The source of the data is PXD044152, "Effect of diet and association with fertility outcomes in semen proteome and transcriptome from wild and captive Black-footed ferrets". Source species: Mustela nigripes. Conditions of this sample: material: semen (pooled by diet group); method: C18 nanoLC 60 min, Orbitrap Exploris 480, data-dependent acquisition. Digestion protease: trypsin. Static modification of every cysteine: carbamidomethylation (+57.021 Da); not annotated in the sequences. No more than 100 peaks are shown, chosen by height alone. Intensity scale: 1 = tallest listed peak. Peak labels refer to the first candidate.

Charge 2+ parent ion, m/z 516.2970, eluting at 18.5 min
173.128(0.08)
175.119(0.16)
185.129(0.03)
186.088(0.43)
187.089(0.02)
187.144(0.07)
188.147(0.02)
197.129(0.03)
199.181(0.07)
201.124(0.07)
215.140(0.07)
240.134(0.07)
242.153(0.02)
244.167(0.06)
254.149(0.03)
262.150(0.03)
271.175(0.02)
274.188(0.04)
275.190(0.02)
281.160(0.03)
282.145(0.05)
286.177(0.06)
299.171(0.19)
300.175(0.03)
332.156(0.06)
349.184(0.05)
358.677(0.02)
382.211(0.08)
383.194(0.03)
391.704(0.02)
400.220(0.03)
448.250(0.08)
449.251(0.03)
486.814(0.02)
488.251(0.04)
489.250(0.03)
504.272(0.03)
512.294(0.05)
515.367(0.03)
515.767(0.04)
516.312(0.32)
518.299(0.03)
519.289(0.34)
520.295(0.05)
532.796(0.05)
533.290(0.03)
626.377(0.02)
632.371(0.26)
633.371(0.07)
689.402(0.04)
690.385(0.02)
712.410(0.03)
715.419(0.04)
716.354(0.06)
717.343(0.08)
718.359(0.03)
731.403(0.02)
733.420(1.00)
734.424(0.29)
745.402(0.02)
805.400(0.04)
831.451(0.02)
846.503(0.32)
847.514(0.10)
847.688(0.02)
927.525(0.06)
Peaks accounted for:
175.119 y_1
185.129 AI internal
186.088 b_2
187.089 b_2 isotope
187.144 IT-CO internal
188.147 IT-CO internal isotope
197.129 IT-H2O internal
215.140 IT internal
262.150 y_2
271.175 a_3
281.160 b_3-H2O
282.145 b_3-NH3
286.177 AIT internal
299.171 b_3
300.175 b_3 isotope
332.156 y_3-NH3
349.184 y_3
382.211 b_4-H2O
383.194 b_4-NH3
400.220 b_4
448.250 y_4
449.251 y_4 isotope
519.289 y_5
520.295 y_5 isotope
632.371 y_6
633.371 y_6 isotope
733.420 y_7
734.424 y_7 isotope
846.503 y_8
847.514 y_8 isotope
Candidate: NAITIAVSSR
Assignment confidence: 0.99
Also possible: none found
Modified residues: none; Calculated mass: 1030.5771 Da; Precursor error: +2.3 ppm; Intensity explained: 71%; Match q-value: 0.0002; Protein match: 5'-nucleotidase, cytosolic IB (NT5C1B, M3YQF0); Order not shown by the fragments: N1-A2